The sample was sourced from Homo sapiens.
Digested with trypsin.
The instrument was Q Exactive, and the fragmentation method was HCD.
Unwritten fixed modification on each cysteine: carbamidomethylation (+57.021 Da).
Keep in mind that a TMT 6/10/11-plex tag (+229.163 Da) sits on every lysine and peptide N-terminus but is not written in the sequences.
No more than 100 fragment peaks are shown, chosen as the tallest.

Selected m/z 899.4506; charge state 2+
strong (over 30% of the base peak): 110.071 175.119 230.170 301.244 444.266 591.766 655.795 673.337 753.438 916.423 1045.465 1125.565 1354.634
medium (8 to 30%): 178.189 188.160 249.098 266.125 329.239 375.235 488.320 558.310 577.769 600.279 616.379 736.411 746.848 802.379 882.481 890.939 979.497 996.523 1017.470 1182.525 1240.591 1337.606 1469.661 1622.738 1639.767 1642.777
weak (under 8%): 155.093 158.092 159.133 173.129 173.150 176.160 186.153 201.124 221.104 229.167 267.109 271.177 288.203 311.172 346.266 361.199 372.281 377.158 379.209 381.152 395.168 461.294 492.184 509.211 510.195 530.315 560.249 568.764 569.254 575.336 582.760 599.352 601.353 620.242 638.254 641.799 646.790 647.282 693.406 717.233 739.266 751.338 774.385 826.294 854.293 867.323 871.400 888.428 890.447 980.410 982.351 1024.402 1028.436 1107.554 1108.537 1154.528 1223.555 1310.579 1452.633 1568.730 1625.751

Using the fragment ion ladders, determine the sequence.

Precursor: m/z 899.4506; charge: 2+; neutral mass: 1796.887 Da.

Starting from water plus a proton (19.018), the y series reads from the C-terminus:
y1 175.119: +156.101 = R
y2 288.203: +113.084 = L/I
y3 375.235: +87.032 = S
y4 488.320: +113.085 = L/I
y5 616.379: +128.059 = Q
y6 753.438: +137.059 = H
y7 882.481: +129.043 = E
y8 996.523: +114.042 = N
y9 1125.565: +129.042 = E
y10 1240.591: +115.026 = D
y11 1354.634: +114.043 = N
y12 1469.661: +115.027 = D
The last y ion falls 328.23 short of MH+, which corresponds to V with the terminal +229.16

b ions in order from the N-terminus, measured from a proton (1.007):
b1 329.239: +328.232 = V with the terminal +229.16
b2 444.266: +115.027 = D
b3 558.310: +114.044 = N
b4 673.337: +115.027 = D
b5 802.379: +129.042 = E
b6 916.423: +114.044 = N
b7 1045.465: +129.042 = E
b8 1182.525: +137.060 = H
b9 1310.579: +128.054 = Q

The match is the peptide VDNDENEHQLSLR. Its calculated mass is 1796.886 Da. Telling L from I takes more than these masses.

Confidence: confident, 99%
Explained peaks:
ion	m/z
imm. H	110.071
y1-NH3	158.092
int(LS-CO)	173.129
y1	175.119
int(LS)	201.124
whole tag	230.170
int(EH-H2O)	249.098
int(HQ)	266.125
int(EH)	267.109
y2-NH3	271.177
y2	288.203
a1	301.244
b1	329.239
y3	375.235
int(EHQ-H2O)	377.158
int(HQL)	379.209
int(NEH)	381.152
int(EHQ)	395.168
b2	444.266
y4	488.320
int(NEHQ)	509.211
int(ENEH)	510.195
a3	530.315
b3	558.310
b8-H2O++	582.760
b8++	591.766
y5-NH3	599.352
y5	616.379
b9-H2O++	646.790
b9-NH3++	647.282
b9++	655.795
b4	673.337
y6-NH3	736.411
b11-H2O++	746.848
y6	753.438
a5	774.385
b5	802.379
y7	882.481
a6	888.428
precursor-H2O++	890.447
precursor-NH3++	890.939
b6	916.423
y8-NH3	979.497
y8	996.523
a7	1017.470
b7-NH3	1028.436
b7	1045.465
y9-H2O	1107.554
y9-NH3	1108.537
y9	1125.565
a8	1154.528
b8	1182.525
y10	1240.591
b9	1310.579
y11-NH3	1337.606
y11	1354.634
y12-NH3	1452.633
y12	1469.661